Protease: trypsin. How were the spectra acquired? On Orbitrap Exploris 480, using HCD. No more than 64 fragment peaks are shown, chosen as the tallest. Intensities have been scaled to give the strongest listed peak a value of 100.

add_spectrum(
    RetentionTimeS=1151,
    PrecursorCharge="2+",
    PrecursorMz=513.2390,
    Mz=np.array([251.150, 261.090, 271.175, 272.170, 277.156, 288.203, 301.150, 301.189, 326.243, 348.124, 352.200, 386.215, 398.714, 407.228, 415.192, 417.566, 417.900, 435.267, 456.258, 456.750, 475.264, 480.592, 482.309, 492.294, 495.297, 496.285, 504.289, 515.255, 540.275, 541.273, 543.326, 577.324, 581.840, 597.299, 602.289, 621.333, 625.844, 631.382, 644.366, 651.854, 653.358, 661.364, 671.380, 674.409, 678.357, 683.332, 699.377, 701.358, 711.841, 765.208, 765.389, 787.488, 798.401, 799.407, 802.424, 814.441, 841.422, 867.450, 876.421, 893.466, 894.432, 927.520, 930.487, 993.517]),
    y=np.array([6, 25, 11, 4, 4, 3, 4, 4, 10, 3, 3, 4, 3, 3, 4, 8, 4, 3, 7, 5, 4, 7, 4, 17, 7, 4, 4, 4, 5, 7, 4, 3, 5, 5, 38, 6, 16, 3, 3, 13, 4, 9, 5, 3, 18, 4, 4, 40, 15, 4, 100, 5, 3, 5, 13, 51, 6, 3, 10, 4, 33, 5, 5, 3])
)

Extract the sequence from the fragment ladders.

With a charge of 2+, the precursor at m/z 513.2390 amounts to 1024.463 Da as a neutral molecule.

y series, read from the C-terminus, beginning at water plus a proton (19.018):
y2 288.203: +269.185 = a gap that could be L/I + R
y3 435.267: +147.064 = F
y4 492.294: +57.027 = G
y5 621.333: +129.039 = E
y6 678.357: +57.024 = G
y7 765.389: +87.032 = S
y8 894.432: +129.043 = E
Whole peptide (MH+) minus the last y ion: 131.04 = M

The b ladder begins at 1.007 (a proton) and is read from the N-terminus:
b2 261.090: +260.083 = a gap that could be E + M
b3 348.124: +87.034 = S

These steps get as far as MESGEGF[269.185], leaving the gaps open.

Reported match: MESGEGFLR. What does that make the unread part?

The gap of 269.185 is LR, calculated 269.185.
Whole peptide: calculated 1024.465 Da, measured 1024.463.

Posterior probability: 99%
Identified fragments: 288.20 [y2]; 435.27 [y3]; 492.29 [y4]; 621.33 [y5]; 678.36 [y6]; 765.39 [y7]; 894.43 [y8]; 261.09 [b2]; 348.12 [b3]; 271.18 [y2-NH3]; 475.26 [y4-NH3]; 876.42 [y8-H2O]